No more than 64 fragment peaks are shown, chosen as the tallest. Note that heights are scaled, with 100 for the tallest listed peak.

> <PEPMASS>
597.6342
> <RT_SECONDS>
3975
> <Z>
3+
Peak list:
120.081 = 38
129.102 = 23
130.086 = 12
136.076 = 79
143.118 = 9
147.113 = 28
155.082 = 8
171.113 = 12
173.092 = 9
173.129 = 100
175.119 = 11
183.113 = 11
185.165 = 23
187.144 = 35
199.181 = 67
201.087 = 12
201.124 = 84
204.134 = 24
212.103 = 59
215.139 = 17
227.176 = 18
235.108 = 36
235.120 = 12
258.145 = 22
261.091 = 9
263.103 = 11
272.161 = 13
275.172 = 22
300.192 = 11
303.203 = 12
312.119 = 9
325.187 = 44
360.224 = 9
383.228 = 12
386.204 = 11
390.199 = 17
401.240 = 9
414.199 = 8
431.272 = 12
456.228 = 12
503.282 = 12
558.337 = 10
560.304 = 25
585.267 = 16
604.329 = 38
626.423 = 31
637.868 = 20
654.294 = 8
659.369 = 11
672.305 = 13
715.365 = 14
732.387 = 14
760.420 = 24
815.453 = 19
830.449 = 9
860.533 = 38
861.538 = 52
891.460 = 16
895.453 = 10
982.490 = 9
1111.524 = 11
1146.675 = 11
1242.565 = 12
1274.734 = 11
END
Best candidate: EAEEAGLTVMTVAEAAAK
Reliability: fairly high
Mods: none
Molecular formula: C75H127N19O29S
Calculated mass: 1789.8768 Da
Bond coverage: 7 of 17
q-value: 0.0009
Taxon: Dehalobacter restrictus
Stretches of unproven order: E1-A2, E3-V9, A13-E14
Fragment ions: 129.102 -> y1-H2O; 130.086 -> y1-NH3; 147.113 -> y1; 173.092 -> a2; 201.087 -> b2; 201.124 -> y2-NH3; 272.161 -> y3-NH3; 312.119 -> b3-H2O; 360.224 -> y4; 560.304 -> y6; 659.369 -> y7; 760.420 -> y8; 891.460 -> y9
Further peaks fit a co-eluting peptide: LIPNIMESYQTLDQK (3+, m/z 598.31): 227.176 -> b2; 275.172 -> y2; 390.199 -> y3; 503.282 -> y4; 604.329 -> y5; 732.387 -> y6; 895.453 -> y7; 982.490 -> y8; 1111.524 -> y9; 1242.565 -> y10

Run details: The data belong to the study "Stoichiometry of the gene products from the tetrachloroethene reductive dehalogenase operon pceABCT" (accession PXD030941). This sample is of Dehalobacter restrictus origin. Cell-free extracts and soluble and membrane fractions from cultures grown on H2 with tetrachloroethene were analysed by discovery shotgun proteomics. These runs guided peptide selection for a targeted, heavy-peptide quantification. Peptides were generated by digestion with trypsin. The mass spectrometer used was Orbitrap Exploris 480, with HCD as the fragmentation method.